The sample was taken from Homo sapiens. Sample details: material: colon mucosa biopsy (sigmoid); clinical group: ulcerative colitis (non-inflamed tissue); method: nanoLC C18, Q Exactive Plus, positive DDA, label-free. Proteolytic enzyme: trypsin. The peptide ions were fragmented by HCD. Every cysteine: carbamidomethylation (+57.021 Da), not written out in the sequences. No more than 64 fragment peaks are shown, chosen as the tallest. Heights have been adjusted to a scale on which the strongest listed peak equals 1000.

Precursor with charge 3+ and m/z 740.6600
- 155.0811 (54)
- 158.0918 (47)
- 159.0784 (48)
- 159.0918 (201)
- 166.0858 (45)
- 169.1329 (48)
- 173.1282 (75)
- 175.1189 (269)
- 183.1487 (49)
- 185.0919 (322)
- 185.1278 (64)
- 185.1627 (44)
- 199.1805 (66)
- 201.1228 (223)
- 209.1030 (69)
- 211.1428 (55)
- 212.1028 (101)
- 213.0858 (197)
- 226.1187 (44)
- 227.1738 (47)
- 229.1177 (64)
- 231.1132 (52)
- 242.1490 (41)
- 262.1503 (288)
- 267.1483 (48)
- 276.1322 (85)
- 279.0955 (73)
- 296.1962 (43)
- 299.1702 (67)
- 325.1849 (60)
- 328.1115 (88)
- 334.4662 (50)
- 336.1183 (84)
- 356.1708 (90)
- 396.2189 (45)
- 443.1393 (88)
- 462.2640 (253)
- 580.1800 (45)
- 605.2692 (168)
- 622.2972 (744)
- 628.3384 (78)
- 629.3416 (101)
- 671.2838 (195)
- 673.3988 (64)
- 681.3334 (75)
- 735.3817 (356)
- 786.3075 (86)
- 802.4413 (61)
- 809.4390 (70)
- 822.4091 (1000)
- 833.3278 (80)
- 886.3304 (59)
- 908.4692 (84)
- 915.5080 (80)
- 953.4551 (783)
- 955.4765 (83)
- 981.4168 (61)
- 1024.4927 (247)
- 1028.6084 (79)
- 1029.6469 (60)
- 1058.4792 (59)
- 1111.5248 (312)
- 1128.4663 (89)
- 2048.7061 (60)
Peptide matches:
- DPDDDKFFQSAMSICSSLR at M+1 [65%]
- DPDDDKFFQ[Deamidated]SAMSICSSLR [25%]
From protein: Small ribosomal subunit protein mS39 (PTCD3, Q96EY7) | Protein positions: 409-427 | Taxon: Homo sapiens | Measured neutral mass: 2218.958 Da (M+1 peak)
Peak annotations (top candidate):
158.0918 y1-NH3
173.1282 internal SI-CO
175.1189 y1
185.0919 a2
201.1228 internal SI
213.0858 b2
276.1322 internal FQ
328.1115 b3
443.1393 b4
462.2640 y4
605.2692 y5-NH3
622.2972 y5
735.3817 y6
822.4091 y7
833.3278 b7
953.4551 y8
1024.4927 y9
1111.5248 y10